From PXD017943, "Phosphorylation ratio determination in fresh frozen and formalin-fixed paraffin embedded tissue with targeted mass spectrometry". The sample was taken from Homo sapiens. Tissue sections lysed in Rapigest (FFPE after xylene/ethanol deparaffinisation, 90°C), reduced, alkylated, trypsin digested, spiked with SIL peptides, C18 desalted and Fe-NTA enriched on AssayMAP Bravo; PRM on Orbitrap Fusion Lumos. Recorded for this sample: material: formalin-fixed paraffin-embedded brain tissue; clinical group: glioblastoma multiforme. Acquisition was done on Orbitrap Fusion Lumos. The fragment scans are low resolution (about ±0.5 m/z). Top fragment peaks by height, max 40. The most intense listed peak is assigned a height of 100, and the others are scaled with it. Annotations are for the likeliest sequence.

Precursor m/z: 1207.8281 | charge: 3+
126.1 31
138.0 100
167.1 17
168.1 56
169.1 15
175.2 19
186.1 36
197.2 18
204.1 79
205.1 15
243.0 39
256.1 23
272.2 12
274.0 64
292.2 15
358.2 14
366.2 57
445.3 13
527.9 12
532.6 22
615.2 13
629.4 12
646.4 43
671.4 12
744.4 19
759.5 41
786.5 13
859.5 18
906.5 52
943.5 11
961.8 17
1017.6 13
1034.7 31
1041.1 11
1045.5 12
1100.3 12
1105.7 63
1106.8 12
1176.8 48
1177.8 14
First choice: no reliable match
Measured neutral mass: 3620.462 Da